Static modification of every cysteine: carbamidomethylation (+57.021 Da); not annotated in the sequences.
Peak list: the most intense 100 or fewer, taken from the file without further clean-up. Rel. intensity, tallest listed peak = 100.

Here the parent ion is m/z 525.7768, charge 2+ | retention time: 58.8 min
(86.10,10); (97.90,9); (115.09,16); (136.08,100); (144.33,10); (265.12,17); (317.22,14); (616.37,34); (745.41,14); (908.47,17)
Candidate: AAYEALDGLK (high, 90%)
PTMs: none
Precursor error: -0.3 ppm
Cleavages seen: 4 of 9
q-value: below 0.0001
Fragment matches: 86.10 (L/I immonium), 115.09 (a2), 136.08 (Y immonium), 317.22 (y3), 616.37 (y6), 745.41 (y7), 908.47 (y8)

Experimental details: Derived from Microbacterium sp. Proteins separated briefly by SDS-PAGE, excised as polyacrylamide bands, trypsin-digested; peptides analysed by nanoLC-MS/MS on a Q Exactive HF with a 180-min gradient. Sample conditions: strain: Viu2A. Proteins were cut into peptides with trypsin. Acquired on Q Exactive HF.